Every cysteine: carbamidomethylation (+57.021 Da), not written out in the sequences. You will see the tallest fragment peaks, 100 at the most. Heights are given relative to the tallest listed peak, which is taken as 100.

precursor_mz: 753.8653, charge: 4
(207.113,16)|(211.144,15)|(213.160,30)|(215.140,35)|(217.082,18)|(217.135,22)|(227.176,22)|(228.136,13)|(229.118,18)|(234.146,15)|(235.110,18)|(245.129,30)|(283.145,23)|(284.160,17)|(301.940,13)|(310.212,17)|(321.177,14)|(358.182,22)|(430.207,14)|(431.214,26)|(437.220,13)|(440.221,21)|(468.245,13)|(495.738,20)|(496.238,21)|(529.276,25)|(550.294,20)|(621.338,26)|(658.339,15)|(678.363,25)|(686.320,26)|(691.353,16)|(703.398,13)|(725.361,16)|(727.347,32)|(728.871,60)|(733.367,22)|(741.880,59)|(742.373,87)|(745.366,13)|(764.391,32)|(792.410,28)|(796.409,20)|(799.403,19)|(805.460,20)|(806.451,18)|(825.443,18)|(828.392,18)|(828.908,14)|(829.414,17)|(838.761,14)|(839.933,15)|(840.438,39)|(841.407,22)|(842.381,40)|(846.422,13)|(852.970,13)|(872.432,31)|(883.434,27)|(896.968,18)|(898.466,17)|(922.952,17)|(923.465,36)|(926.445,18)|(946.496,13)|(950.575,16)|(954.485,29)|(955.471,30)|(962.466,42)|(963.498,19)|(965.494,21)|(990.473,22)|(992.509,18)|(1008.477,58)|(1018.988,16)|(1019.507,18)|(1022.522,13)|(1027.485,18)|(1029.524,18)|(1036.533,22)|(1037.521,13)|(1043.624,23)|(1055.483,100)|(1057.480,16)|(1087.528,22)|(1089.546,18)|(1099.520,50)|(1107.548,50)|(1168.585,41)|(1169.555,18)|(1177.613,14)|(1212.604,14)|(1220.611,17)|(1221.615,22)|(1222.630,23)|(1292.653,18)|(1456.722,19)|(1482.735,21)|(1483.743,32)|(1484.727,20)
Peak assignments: 234.146 [y_2+] | 321.177 [y_3+] | 431.214 [internal-EITS] | 468.245 [y_4+] | 658.339 [internal-PFLHY] | 686.320 [y_6+] | 728.871 [y_12++] | 745.366 [y_19+++] | 764.391 [y_13++] | 799.403 [y_7+] | 828.908 [y_14++] | 829.414 [y_14++ isotope] | 872.432 [y_15++] | 922.952 [y_16++] | 926.445 [b_8+] | 962.466 [y_8+] | 1027.485 [a_9+] | 1055.483 [b_9+] | 1099.520 [y_9+] | 1107.548 [b_19++] | 1168.585 [b_10+] | 1212.604 [y_10+] | 1456.722 [y_12+]
First choice: GDSSIRYFEITSEAPFLHYLSMFSSK, probability 0.99
Modified residues: none; Chemical formula: C138H202N32O42S; Calculated monoisotopic mass: 3011.4375 Da; Error: -1.8 ppm; Protein match: Coronin-1A (CORO1A, P31146); Residues: 288-313; Taxon: Homo sapiens; Precursor neutral mass: 3011.432 Da; Order not fixed by the main ion series: G1-Y7, P15-F16, S21-M22, S25-K26

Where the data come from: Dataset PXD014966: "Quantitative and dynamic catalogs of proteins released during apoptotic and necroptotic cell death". This one is from Homo sapiens. Urea denaturation and sonication, DTT reduction, iodoacetamide alkylation, LysC/trypsin overnight digestion, C18 StageTip cleanup; label-free LC-MS/MS on Orbitrap instruments. Sample details: treatment: vehicle (DMSO); time: 7 h; method: label-free. Digested with trypsin. For these spectra the fragmentation method was HCD.